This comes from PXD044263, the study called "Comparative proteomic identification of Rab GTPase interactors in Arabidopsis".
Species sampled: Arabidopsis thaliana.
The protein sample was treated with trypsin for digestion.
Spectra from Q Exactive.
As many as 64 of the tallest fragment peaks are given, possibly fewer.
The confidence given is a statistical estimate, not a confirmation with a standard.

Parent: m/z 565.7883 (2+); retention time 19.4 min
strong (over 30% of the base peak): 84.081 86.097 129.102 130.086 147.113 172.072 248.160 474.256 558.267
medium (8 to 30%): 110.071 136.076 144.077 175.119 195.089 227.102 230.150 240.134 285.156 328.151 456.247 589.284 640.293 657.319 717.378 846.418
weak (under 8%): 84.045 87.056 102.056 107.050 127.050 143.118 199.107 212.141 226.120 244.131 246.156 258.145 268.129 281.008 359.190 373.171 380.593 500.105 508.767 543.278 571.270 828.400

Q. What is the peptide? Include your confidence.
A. NGLEKDPETK (99%)

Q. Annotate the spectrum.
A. {"y(1)": 147.113, "y(2)": 248.160, "y(4)": 474.256, "y(5)": 589.284, "y(6)": 717.378, "y(6)++": 359.190, "y(7)": 846.418, "y(9)++": 508.767, "b(2)": 172.072, "b(3)": 285.156, "b(6)": 657.319, "y(1)-H2O": 129.102, "y(1)-NH3": 130.086, "y(2)-H2O": 230.150, "y(4)-H2O": 456.247, "y(5)-H2O": 571.270, "b(3)-NH3": 268.129, "b(6)-NH3": 640.293, "a(1)": 87.056, "a(2)": 144.077, "PE-CO internal": 199.107, "PE internal": 227.102, "EK-H2O internal": 240.134, "KD internal": 244.131, "EK internal": 258.145, "PET internal": 328.151, "EKD internal": 373.171, "immonium E-H2O": 84.045, "immonium K-NH3": 84.081, "immonium L/I": 86.097, "immonium E": 102.056}

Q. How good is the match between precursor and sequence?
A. The calculated m/z comes out at 565.7880, for an error of +0.5 ppm.

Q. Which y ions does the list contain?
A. y1, y2, y4, y5, y6, y7 and y9.

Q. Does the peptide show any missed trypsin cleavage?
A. Yes: after K5 (1 in all).

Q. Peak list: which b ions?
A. b2, b3 and b6.